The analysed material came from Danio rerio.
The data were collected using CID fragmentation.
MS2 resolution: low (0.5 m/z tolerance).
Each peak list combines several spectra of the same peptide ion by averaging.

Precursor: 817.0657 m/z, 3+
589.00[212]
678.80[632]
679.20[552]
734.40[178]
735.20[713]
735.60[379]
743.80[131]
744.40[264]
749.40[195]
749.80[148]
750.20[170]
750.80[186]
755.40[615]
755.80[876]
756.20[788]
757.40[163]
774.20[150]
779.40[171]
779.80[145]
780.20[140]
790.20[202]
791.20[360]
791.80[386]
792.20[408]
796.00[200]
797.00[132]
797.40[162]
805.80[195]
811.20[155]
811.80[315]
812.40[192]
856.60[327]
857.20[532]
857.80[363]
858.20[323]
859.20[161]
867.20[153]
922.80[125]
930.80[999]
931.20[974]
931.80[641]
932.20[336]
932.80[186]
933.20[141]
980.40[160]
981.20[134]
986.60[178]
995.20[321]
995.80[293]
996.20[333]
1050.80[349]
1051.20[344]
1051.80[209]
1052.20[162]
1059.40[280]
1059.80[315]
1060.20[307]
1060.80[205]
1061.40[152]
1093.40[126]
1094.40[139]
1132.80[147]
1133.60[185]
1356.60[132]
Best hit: LAM(ox)QEFMILPVGAQNFHEAMR (prob. 0.90)
PTMs: oxidation on M3; Share of listed intensity explained: 30%
Matched peaks: 678.80 [y_12++] | 735.20 [y_13++] | 755.80 [y_19+++] | 790.20 [y_6] | 792.20 [y_14++] | 811.20 [parent-H2O+++] | 857.20 [y_15++] | 867.20 [b_7] | 930.80 [y_16++] | 980.40 [b_8] | 995.80 [y_17++] | 1059.80 [y_18++] | 1093.40 [b_9] | 1356.60 [y_12]